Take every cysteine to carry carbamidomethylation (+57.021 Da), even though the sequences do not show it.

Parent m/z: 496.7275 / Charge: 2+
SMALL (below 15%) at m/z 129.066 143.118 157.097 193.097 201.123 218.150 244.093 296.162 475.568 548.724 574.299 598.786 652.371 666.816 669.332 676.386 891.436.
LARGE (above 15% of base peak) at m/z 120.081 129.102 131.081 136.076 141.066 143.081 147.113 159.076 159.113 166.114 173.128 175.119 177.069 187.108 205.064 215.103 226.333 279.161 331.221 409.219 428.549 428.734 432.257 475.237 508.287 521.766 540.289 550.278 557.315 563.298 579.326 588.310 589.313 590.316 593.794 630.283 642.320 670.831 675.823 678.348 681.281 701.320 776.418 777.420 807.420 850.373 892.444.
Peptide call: AAGDDMGTVR
Conf.: 0.90
Other possibilities: n/a
Modifications: none; Monoisotopic mass: 991.4393 Da; Error: +1.2 ppm; Intensity explained: 12%; Backbone bonds with an ion: 4 of 9; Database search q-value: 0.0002; Protein's organism: Rattus norvegicus
Assigned peaks:
* 143.081 = b2
* 175.119 = y1
* 432.257 = y4
* 563.298 = y5
* 850.373 = y8

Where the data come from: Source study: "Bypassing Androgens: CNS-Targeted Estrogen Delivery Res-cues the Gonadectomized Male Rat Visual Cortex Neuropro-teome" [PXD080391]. The sample was prepared from Rattus norvegicus. Sample details: strain: Brown Norway; material: visual cortex. Enzymatic digestion was performed using trypsin. Recorded on Orbitrap Exploris 480.